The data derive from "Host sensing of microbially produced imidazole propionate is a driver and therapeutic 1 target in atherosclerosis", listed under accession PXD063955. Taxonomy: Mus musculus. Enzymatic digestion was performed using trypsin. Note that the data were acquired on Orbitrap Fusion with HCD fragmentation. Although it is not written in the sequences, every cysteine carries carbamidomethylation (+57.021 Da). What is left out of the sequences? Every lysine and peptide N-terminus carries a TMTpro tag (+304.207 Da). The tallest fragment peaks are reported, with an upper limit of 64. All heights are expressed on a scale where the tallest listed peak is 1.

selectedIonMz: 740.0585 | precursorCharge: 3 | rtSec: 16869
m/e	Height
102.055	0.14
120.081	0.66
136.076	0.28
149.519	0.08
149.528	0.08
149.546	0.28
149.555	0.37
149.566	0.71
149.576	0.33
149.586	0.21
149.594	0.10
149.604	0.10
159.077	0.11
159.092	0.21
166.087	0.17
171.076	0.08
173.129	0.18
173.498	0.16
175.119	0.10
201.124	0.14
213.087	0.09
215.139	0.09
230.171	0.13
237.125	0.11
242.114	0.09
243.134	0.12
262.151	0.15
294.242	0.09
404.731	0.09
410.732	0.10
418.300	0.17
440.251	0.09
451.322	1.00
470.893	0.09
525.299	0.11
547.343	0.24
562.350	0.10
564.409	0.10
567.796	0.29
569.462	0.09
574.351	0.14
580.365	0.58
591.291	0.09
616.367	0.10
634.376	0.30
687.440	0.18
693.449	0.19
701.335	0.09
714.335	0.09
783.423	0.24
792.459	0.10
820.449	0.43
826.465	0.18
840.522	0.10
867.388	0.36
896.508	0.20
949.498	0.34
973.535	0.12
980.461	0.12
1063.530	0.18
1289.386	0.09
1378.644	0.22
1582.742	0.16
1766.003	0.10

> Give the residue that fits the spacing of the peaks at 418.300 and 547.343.
A residue mass of 129.043, that of glutamate (E), matches the observed gap of 129.043.

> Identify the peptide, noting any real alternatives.
IESWENAEDFLEK (confidence 0.99)

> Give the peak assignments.
| m/z | ion |
|---|---|
| 102.06 | imm(E) |
| 120.08 | imm(F) |
| 159.09 | imm(W) |
| 418.30 | b1 |
| 451.32 | y1 |
| 547.34 | b2 |
| 562.35 | y2-H2O |
| 580.37 | y2 |
| 616.37 | b3-H2O |
| 634.38 | b3 |
| 693.45 | y3 |
| 792.46 | a4 |
| 820.45 | b4 |
| 840.52 | y4 |
| 949.50 | b5 |
| 1378.64 | b9 |

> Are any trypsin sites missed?
It has none.